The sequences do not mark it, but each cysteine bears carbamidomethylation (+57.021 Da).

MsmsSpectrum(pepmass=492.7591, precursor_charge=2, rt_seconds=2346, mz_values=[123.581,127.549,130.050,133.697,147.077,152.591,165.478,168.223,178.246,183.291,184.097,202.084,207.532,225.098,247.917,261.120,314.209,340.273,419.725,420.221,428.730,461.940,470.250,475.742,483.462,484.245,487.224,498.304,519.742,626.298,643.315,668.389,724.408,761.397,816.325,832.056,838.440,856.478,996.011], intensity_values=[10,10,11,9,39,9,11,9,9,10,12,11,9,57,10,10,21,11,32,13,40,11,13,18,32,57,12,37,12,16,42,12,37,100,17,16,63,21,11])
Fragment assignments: y1 +Q = 147.08, y2 +N = 261.12, y4 +PE = 487.22, y5 +R = 643.32, b3 +K[Succinyl]LR = 498.30, b5 +PE = 724.41, b6 +N = 838.44, b6^2 = 419.73, y1-NH3 = 130.05, y5-NH3 = 626.30, a2 = 314.21, parent-NH3^2 = 484.25
Peptide matches:
1) K[Succinyl]LRPENQ (0.95)
Share of listed intensity explained: 43%
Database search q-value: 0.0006
Source protein: Ketol-acid reductoisomerase, mitochondrial (ILV5, P06168)
Protein positions: 389-395

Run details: Sample from Saccharomyces cerevisiae. The study maps lysine succinylation of proteins in purified mitochondria of Saccharomyces cerevisiae. Mitoplasts from wild type and an LSC1 deletion strain (succinyl-CoA ligase subunit) were analysed in biological triplicates, with anti-succinyllysine enrichment and a protein background aliquot. Experimental condition: material: mitochondria (mitoplasts); genotype: wild type; extract: anti-succinyllysine enrichment. Protease used: trypsin. Fragmentation by HCD; spectra measured on LTQ Orbitrap Elite.